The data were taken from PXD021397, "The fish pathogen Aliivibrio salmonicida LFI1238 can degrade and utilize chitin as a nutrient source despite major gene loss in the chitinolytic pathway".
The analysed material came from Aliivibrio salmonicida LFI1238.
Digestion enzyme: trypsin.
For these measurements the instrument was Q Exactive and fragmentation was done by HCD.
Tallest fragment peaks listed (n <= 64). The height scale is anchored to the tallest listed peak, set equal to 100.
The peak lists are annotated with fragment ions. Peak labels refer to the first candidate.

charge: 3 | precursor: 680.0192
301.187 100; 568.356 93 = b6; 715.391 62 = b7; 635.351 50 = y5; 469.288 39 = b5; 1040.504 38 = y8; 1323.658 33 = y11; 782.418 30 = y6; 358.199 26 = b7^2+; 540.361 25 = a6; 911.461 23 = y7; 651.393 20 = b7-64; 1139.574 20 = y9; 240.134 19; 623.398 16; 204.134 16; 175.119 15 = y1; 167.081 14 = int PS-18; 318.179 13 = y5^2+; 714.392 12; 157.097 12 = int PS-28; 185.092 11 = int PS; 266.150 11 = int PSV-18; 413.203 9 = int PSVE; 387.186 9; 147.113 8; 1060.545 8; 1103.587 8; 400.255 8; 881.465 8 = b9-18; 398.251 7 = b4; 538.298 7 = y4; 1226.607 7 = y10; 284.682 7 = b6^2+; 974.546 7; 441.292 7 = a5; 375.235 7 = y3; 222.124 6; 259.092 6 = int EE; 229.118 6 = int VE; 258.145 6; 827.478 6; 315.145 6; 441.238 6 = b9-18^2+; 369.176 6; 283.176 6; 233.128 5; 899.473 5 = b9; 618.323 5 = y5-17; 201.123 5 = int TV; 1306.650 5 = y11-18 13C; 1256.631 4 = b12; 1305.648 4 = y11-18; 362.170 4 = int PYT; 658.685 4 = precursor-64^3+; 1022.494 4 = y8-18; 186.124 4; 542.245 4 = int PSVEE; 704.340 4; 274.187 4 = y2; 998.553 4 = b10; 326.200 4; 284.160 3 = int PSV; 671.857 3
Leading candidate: RGIAAVM(ox)PSVEEFPYTVR [very high]
Mods: oxidation on M7; Molecular formula: C91H144N24O27S; Precursor mass error: +0.2 ppm; Share of listed intensity explained: 71%; Cleavages seen: 14 of 17; From protein: Polyribonucleotide nucleotidyltransferase (pnp, B6ENE6); Residues: 410-427; Precursor neutral mass: 2037.036 Da; Residues whose order the peaks leave open: R1-A4
Probable second peptide in the scan: EKEFLGWAVPGK/2 at m/z 680.87, with 147.113 (y1), 204.134 (y2), 258.145 (b2), 301.187 (y3), 387.186 (b3), 400.255 (y4), 714.392 (y7), 827.478 (y8), 974.546 (y9), 1060.545 (b9), 1103.587 (y10)